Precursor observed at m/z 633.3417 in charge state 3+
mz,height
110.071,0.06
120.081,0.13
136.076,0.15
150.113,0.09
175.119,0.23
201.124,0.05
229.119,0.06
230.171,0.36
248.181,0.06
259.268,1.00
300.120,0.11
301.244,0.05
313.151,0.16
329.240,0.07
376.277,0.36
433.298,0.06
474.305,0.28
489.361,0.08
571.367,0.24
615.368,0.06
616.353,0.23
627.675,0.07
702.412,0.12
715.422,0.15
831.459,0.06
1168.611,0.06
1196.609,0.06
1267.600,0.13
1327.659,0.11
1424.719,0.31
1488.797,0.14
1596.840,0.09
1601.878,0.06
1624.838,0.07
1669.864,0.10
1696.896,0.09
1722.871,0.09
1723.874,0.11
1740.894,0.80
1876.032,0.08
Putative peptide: [TMT6plex]-VLEMTIEELDLSVR plus a sodium ion in place of a proton (+21.982 Da), site not determined
Confidence: probable
Protein: DNA-directed RNA polymerase subunit alpha (rpoA, P20429); Position in protein: 248-261; Organism: Bacillus subtilis; Observed mass: 1897.003 Da
Marked peaks: 175.119 [y1]; 230.171 [tag ion]; 301.244 [a1]; 329.240 [b1]; 474.305 [y4]; 571.367 [b3]; 627.675 [precursor-NH3+++]; 702.412 [b4]; 831.459 [y7]; 1168.611 [a8]; 1196.609 [b8]; 1327.659 [y11]; 1424.719 [b10]; 1596.840 [a12]; 1624.838 [b12]

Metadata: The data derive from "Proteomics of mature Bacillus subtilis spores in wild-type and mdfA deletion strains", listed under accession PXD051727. Material from Bacillus subtilis PY79 was analysed. Experimental condition: strain: PY79; material: mature spores; extract: high pH reversed-phase peptide fraction; fraction: 3. The protease here was trypsin. Instrument = Orbitrap Fusion.